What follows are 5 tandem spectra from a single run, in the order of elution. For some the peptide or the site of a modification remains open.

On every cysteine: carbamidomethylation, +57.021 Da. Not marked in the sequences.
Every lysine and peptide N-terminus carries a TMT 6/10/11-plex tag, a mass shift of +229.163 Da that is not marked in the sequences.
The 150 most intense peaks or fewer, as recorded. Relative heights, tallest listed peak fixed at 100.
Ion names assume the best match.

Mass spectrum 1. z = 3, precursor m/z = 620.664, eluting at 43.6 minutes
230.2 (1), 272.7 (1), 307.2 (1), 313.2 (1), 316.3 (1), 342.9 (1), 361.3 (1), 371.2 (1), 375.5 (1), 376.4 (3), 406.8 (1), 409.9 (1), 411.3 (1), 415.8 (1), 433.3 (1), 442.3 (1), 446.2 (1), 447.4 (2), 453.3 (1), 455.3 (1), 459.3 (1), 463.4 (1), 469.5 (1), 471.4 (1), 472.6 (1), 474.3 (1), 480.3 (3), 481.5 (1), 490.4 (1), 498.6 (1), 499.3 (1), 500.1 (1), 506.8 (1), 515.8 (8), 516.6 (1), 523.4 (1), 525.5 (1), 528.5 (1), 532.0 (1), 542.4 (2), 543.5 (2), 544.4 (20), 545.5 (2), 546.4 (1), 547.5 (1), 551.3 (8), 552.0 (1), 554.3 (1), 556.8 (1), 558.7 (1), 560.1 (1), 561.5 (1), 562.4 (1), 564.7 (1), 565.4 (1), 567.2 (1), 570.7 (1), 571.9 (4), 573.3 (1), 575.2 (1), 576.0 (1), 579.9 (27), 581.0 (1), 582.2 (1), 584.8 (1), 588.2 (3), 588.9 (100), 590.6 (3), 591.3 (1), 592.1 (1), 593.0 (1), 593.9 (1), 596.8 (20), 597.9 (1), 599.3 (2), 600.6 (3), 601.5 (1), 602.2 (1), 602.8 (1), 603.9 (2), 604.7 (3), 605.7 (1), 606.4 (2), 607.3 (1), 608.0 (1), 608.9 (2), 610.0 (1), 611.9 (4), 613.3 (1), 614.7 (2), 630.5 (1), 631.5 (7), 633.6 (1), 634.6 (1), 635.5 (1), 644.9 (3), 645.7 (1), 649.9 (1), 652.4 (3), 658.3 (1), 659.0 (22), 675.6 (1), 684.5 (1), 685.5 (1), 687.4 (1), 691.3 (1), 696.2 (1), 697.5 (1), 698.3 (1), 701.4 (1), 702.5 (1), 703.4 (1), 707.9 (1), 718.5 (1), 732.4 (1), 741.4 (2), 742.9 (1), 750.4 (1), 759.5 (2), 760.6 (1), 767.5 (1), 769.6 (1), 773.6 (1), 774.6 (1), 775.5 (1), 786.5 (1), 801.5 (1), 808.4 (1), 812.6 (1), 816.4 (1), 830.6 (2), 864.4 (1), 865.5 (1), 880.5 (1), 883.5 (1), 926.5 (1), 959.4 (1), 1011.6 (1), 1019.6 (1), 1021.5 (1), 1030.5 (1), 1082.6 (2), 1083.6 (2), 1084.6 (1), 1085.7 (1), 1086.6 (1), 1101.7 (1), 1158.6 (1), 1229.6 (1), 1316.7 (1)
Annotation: y1 at 376.4; y3 at 544.4; y4 at 631.5; y6 at 759.5; y7 at 830.6; b7 2+ at 480.3; b9 2+ at 551.3; b10 2+ at 579.9; b12 2+ at 659.0; y9 2+ or b8 2+ at 515.8; precursor-H2O 3+ at 614.7; y3 13C at 545.5; y6 13C at 760.6
Candidates, best first:
1. GDVT(fo)AEEAAGASPAK (tentative)

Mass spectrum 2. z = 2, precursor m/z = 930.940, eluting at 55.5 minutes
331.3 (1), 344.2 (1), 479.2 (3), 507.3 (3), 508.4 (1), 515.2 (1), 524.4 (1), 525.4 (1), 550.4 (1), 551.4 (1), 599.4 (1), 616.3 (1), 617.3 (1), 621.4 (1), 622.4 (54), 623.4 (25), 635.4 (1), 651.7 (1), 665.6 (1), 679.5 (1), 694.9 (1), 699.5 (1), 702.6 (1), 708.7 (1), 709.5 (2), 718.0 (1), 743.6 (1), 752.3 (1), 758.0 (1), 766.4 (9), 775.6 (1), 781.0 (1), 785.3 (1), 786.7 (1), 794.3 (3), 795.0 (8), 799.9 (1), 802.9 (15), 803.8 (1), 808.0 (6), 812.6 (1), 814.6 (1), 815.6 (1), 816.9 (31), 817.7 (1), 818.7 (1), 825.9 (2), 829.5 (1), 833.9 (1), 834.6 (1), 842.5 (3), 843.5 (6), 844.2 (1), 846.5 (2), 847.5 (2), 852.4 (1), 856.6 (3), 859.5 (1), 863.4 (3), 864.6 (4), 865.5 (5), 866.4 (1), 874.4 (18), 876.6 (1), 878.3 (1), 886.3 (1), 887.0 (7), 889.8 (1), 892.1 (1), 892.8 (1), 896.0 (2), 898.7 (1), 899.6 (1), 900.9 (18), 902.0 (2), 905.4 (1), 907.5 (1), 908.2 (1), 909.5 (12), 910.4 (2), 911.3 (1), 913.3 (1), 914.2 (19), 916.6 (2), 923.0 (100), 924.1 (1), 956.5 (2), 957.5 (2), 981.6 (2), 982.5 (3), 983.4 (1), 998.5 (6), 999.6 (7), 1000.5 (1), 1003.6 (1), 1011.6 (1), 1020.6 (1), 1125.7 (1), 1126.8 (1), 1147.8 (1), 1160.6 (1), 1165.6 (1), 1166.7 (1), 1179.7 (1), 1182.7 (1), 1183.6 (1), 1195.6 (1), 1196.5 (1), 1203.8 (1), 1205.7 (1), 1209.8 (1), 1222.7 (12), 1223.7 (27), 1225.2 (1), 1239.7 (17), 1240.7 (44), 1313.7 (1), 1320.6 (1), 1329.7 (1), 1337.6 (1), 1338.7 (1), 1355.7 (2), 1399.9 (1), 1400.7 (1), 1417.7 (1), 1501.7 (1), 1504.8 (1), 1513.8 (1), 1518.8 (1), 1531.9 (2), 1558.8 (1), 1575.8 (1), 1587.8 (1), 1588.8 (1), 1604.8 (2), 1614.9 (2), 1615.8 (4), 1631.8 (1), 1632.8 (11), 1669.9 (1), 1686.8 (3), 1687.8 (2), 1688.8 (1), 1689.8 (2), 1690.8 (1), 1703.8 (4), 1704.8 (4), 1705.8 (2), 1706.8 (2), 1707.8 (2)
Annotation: y7 at 766.4; y8 at 863.4; y11 at 1239.7; b3 at 507.3; b4 at 622.4; b6 at 842.5; b7 at 998.5; y8-NH3 at 846.5; y11-NH3 at 1222.7; b7-NH3 at 981.6; a3 at 479.2; b3 13C at 508.4; b4 13C at 623.4
Candidates, best first:
1. GGYDGYRPSFSNTPN (firm)
Calculated mass: 1859.8641 Da
Share of listed intensity explained: 23%
Organism: Homo sapiens

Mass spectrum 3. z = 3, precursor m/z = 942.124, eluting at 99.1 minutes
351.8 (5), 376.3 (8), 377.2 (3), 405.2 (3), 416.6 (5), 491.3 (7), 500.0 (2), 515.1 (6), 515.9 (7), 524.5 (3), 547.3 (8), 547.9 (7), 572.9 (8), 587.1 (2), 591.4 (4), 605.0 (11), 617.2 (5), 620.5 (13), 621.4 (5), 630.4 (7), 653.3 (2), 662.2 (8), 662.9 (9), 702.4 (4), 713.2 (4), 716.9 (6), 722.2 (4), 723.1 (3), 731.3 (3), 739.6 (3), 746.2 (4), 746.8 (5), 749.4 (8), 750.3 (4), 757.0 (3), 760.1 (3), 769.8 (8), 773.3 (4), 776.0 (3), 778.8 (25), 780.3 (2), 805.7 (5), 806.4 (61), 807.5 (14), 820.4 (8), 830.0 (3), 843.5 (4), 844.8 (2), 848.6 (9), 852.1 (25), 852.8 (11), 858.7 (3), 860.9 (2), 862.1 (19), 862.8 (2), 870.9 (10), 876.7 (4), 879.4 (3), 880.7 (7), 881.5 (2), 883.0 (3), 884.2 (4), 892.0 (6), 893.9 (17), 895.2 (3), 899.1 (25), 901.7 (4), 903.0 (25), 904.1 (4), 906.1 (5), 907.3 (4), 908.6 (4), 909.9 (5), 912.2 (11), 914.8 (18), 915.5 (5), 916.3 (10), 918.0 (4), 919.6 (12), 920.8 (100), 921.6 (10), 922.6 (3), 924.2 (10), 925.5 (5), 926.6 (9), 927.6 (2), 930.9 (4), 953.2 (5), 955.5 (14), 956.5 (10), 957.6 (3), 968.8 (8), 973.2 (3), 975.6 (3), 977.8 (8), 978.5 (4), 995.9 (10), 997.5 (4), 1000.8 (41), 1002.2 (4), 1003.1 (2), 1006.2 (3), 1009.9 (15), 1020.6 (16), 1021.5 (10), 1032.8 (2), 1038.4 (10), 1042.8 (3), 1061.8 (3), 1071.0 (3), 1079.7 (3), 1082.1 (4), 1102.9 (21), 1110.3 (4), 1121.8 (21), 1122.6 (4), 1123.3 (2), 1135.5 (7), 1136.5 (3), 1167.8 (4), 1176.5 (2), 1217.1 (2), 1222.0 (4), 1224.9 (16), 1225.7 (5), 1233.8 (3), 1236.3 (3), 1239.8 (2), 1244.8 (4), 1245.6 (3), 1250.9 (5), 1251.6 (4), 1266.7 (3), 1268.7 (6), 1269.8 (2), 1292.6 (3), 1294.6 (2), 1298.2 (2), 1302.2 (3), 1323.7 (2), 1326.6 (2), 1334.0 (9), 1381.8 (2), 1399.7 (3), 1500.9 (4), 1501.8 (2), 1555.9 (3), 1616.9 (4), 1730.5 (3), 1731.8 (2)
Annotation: y1 at 376.3; y2 at 491.3; y3 at 620.5; y4 at 749.4; y5 at 806.4; y6 at 919.6; y7 at 1020.6; y8 at 1121.8; y9 at 1268.7; y10 at 1399.7; b4 at 978.5; b5 2+ at 547.3; b6 2+ at 605.0; b7 at 1323.7; b9 2+ at 778.8; b10 2+ at 852.1; b13 2+ at 1009.9; b14 2+ at 1038.4; b15 2+ at 1102.9; b17 2+ at 1224.9; b13-H2O 2+ at 1000.8; y3 13C at 621.4; y4 13C at 750.3; y5 13C at 807.5; y7 13C at 1021.5; y8 13C at 1122.6; y9 13C at 1269.8
Candidates, best first:
1. KDEM(ox)DDDTMFTTLGEEDK at M+1 (firm)
Calculated mass: 2822.3446 Da
Share of listed intensity explained: 33%
Organism: Homo sapiens

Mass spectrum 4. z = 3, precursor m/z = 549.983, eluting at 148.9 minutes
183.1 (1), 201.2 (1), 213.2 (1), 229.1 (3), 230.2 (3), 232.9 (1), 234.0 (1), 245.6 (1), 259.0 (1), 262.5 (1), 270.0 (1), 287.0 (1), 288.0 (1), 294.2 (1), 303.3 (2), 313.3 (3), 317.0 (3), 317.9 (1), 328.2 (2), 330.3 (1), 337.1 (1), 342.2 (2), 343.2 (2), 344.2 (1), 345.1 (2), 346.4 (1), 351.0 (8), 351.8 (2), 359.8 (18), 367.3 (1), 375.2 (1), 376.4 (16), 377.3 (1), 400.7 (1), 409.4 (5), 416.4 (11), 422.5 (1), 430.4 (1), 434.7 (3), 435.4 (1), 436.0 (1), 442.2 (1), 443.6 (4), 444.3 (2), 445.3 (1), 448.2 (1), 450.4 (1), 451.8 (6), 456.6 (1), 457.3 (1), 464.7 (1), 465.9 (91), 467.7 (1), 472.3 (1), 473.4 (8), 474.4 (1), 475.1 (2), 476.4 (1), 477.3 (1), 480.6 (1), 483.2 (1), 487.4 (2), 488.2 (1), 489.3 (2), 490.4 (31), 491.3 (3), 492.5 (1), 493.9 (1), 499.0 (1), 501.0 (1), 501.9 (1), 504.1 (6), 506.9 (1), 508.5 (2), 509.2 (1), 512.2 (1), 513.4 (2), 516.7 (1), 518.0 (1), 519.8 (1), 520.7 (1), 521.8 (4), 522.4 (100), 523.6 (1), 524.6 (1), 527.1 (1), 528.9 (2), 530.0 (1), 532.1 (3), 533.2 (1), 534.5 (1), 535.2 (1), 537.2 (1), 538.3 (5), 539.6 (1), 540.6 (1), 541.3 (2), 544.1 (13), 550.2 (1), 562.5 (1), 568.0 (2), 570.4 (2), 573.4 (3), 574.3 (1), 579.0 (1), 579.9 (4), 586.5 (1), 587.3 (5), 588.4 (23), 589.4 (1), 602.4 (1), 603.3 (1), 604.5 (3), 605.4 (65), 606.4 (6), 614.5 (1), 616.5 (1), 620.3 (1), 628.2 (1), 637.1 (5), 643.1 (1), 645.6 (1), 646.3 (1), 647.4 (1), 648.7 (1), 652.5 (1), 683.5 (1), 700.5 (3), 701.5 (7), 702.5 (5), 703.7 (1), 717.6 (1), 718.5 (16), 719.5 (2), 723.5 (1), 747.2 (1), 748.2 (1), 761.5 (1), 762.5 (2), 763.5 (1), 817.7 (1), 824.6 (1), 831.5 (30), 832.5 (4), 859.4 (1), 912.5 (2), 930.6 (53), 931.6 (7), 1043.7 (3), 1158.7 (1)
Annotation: y1 at 376.4; y2 at 490.4; y3 at 605.4; y3 2+ at 303.3; y4 at 718.5; y4 2+ at 359.8; y5 2+ at 409.4; y7 2+ at 538.3; b3 at 573.4; b4 at 702.5; b5 at 831.5; b5 2+ at 416.4; b6 at 930.6; b6 2+ at 465.9; b7 at 1043.7; b7 2+ at 522.4; b8 2+ at 579.9; b9 2+ at 637.1; y2-NH3 at 473.4; y3-H2O at 587.3; y4-H2O at 700.5; y4-NH3 at 701.5; b7-H2O 2+ at 513.4; precursor-H2O 3+ at 544.1; y1 13C at 377.3; y2 13C at 491.3; b3 13C at 574.3; y3 13C at 606.4; y4 13C at 719.5; b5 13C at 832.5; b6 13C at 931.6
Candidates, best first:
1. PFVEEVIDNK (firm)
Calculated mass: 1646.9285 Da
Share of listed intensity explained: 75%
Organism: Homo sapiens

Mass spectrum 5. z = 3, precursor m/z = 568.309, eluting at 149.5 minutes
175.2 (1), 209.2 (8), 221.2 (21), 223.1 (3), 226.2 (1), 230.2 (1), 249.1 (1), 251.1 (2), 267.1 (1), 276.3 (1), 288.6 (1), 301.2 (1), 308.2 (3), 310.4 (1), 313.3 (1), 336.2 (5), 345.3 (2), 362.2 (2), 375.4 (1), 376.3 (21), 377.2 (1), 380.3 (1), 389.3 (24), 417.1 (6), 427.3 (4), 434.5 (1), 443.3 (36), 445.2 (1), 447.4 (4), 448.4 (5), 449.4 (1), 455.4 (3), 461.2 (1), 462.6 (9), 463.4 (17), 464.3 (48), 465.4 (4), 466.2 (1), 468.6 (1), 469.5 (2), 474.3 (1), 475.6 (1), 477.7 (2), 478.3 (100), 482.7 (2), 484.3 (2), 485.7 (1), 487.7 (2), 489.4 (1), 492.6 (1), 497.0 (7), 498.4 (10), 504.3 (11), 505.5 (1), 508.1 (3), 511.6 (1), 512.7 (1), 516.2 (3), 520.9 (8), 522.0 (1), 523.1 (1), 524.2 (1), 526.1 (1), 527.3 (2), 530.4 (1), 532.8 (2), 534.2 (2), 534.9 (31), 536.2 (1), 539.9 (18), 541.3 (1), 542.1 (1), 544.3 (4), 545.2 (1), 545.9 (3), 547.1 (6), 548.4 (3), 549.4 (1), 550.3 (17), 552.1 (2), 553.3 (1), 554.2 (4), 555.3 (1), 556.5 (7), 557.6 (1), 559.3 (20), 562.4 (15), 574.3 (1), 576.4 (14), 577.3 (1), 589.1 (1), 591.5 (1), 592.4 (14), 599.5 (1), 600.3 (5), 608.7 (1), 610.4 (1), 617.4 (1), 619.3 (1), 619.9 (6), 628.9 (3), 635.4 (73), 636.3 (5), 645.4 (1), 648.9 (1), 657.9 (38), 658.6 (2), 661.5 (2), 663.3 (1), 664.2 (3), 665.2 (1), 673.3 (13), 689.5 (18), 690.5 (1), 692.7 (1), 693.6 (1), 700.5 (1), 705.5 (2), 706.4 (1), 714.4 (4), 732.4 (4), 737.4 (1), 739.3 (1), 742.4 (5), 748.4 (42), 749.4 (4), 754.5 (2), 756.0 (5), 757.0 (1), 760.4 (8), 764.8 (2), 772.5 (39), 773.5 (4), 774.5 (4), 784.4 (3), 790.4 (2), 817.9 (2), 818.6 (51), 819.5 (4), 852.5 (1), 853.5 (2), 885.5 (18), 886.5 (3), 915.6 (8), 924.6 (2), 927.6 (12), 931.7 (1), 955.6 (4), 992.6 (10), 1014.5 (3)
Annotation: y3 at 389.3; y4 at 504.3; y5 at 635.4; y6 at 748.4; y7 at 885.5; y7 2+ at 443.3; y8 at 1014.5; b2 at 448.4; b3 at 576.4; b4 at 689.5; b5 at 818.6; b6 at 955.6; b6 2+ at 478.3; b7 2+ at 534.9; b8 2+ at 600.3; b9 2+ at 657.9; b10 2+ at 714.4; b3-NH3 at 559.3; a3 at 548.4; precursor-H2O 3+ at 562.4; b2 13C at 449.4; y4 13C at 505.5; b3 13C at 577.3; y5 13C at 636.3; b4 13C at 690.5; y6 13C at 749.4; b5 13C at 819.5; y7 13C at 886.5
Candidates, best first:
1. AFQLEHIMDLTR (firm)
Calculated mass: 1701.9075 Da
Share of listed intensity explained: 52%
Organism: Homo sapiens

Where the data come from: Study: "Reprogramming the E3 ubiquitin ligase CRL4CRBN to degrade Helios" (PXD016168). The sample analysed here came from Homo sapiens. Conditions of this sample: run type: fraction series; strain: Jurkat; material: cells; health: T-cell acute lymphoblastic leukemia cell line; time: 4 hours; tmt channels: vehicle (DMSO) x3, ALV1 1 µM, ALV2 1 µM; fraction: 16. enzyme=trypsin. Instrument: Orbitrap Fusion Lumos, CID. Fragment m/z values are accurate only to about 0.5.